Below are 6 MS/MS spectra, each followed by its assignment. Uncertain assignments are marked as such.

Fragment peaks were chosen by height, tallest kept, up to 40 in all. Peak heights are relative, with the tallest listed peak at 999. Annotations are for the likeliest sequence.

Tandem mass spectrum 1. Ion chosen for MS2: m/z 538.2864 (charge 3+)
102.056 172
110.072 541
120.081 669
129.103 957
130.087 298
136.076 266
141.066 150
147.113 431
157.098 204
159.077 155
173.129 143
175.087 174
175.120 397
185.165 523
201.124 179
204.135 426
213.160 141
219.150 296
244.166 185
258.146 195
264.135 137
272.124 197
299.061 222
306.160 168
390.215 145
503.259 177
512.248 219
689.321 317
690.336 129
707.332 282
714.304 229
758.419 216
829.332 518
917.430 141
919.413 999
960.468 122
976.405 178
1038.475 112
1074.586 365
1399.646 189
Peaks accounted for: nothing assigned
ID: unknown

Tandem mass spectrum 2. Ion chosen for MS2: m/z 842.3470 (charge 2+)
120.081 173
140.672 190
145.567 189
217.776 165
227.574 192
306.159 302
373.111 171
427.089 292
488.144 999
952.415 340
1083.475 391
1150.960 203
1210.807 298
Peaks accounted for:
- y2 +MR, 306.159
- y8, 952.415
- y9 +M, 1083.475
- b3 +(pyro)-QNM(ox), 373.111
- b4 +D, 488.144
ID: (pyro)-QNM(ox)DLMTELMGDMR
Probability: 90%
Not ruled out: n/a
Precursor error: +1.3 ppm
Explained intensity: 56%
Bonds covered: 5 of 13
Source protein: Microtubule-associated protein (Tb11.01.3805, Q382Y3)
Organism: Trypanosoma brucei

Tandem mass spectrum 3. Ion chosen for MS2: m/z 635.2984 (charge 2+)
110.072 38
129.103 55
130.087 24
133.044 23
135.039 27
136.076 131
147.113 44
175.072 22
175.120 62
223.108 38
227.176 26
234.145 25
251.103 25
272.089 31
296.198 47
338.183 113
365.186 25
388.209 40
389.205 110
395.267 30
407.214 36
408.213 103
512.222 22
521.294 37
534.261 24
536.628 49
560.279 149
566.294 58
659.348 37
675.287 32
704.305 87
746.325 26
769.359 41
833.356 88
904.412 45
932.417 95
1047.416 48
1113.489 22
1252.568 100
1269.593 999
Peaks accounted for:
- y1 +R, 175.120
- y2 +Y, 338.183
- y4 +VE, 566.294
- y9, 1113.489
- b6, 704.305
- b8 +VE, 932.417
- parent, 1269.593
- Y immonium, 136.076
ID: RMAETDVEYR
Probability: 90%
Not ruled out: n/a
Precursor error: +0.2 ppm
Explained intensity: 52%
Bonds covered: 4 of 9
Source protein: Paraflagellar rod component (Tb08.30K1.530, Q57TU7)
Organism: Trypanosoma brucei

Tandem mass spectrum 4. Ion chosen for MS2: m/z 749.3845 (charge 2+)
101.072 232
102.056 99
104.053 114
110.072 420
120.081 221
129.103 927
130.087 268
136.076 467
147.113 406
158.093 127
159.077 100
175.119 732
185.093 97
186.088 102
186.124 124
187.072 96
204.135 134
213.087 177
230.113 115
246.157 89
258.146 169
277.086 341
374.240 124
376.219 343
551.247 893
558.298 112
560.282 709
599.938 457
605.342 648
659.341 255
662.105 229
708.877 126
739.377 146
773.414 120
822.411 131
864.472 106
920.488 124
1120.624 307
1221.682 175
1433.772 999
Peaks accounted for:
- y1 +K, 147.113
- y3 +TQ, 376.219
- y7, 864.472
- y10 +AGK, 1120.624
- y11 +T, 1221.682
- b2 +M(ox)E, 277.086
- y1-H2O, 129.103
- y1-NH3, 130.087
- y2-NH3, 258.146
- b2-CH4SO, 213.087
- int TAG, 230.113
- Q immonium, 101.072
- E immonium, 102.056
- M immonium, 104.053
- F immonium, 120.081
ID: M(ox)ETAGKFEVLTQK
Probability: 90%
Not ruled out: n/a
Precursor error: -0.0 ppm
Explained intensity: 35%
Bonds covered: 5 of 12
Source protein: Variant surface glycoprotein MITAT 1.2 (P26332)
Organism: Trypanosoma brucei

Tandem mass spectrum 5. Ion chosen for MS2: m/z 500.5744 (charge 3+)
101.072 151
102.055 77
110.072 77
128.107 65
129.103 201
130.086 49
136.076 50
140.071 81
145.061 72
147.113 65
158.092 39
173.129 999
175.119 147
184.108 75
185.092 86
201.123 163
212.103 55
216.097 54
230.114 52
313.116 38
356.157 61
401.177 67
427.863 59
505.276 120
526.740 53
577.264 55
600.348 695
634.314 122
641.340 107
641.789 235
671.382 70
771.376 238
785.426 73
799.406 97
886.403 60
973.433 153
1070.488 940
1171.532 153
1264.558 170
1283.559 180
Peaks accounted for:
- y1 +R, 175.119
- y5, 505.276
- y6 +E, 634.314
- y7 +H, 771.376
- y8 +D, 886.403
- y9 +S, 973.433
- y10 +P, 1070.488
- y11 +T, 1171.532
- b2 +TV, 201.123
- y1-NH3, 158.092
- y10-H2O^2+, 526.740
- y11-H2O^2+, 577.264
- y12-NH3^2+, 641.789
- a2, 173.129
- int PS, 185.092
- int QT-H2O, 212.103
- int QT, 230.114
- Q immonium, 101.072
- E immonium, 102.055
- H immonium, 110.072
ID: TVQTPSDHETSAAR
Probability: 99%
Not ruled out: n/a
Precursor error: +0.1 ppm
Explained intensity: 63%
Bonds covered: 9 of 13
Source protein: Intraflagellar transport complex B protein 46 C terminal (Tb06.5F5.860, Q583M4)
Organism: Trypanosoma brucei

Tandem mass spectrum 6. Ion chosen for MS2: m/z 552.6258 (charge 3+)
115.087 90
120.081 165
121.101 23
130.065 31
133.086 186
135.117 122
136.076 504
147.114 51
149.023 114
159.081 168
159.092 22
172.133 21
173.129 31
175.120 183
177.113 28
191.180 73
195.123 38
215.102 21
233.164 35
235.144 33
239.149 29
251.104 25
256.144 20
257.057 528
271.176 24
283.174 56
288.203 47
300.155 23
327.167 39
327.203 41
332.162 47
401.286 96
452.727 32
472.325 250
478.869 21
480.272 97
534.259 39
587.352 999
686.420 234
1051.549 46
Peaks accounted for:
- y1 +R, 175.120
- y2 +L, 288.203
- y3 +L, 401.286
- y4 +A, 472.325
- y5 +D, 587.352
- y6 +V, 686.420
- y9 +SDY, 1051.549
- y2-NH3, 271.176
- b4-H2O, 327.167
- a2, 115.087
- int VD, 215.102
- int DAL, 300.155
- F immonium, 120.081
- Y immonium, 136.076
ID: AATTFLSDYVDALLR
Probability: 99%
Not ruled out: n/a
Precursor error: -0.6 ppm
Explained intensity: 59%
Bonds covered: 7 of 14
Source protein: Protein transport protein Sec24C, putative (Tb03.1J15.730, Q57XV4)
Organism: Trypanosoma brucei

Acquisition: The material is from Trypanosoma brucei. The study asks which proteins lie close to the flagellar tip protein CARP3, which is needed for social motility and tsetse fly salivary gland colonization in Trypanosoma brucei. Proteins were cut into peptides with trypsin. The data come from Q Exactive. Peaks come from MaxQuant's processed lists, in which most multiply charged fragments are given as 1+.